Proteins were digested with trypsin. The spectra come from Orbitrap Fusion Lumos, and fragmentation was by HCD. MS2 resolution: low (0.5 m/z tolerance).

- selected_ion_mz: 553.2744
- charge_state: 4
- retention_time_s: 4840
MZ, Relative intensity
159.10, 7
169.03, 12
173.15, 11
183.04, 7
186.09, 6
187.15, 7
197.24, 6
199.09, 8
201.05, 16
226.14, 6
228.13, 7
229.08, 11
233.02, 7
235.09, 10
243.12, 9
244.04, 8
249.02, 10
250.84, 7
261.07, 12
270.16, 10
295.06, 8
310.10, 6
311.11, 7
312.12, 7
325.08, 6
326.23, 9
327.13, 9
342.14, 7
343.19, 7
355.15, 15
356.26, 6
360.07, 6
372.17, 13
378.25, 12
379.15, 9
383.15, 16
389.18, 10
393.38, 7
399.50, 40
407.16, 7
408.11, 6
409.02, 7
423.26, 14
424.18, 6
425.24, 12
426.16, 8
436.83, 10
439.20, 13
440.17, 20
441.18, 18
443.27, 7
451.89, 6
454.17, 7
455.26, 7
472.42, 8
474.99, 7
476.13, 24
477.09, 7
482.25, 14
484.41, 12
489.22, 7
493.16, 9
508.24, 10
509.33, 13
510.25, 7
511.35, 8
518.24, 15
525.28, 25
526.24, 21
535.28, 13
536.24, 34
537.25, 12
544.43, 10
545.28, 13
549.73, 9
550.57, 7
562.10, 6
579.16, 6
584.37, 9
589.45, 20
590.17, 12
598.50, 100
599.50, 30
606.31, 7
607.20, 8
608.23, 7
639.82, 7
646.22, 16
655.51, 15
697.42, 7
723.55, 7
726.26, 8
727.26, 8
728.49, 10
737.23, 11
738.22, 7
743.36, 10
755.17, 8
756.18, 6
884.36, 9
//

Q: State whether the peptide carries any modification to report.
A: No, nothing to report.

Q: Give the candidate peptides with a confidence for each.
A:
1. MMDFETFLPMLQHISKNK [0.99]

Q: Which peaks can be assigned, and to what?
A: y2 (261.07) | y3 (389.18) | y5 (589.45) | y10^2 (598.50) | y10^3 (399.50) | y12^2 (728.49) | b3 (378.25) | b4 (525.28) | b7-18 (884.36) | a2 (235.09)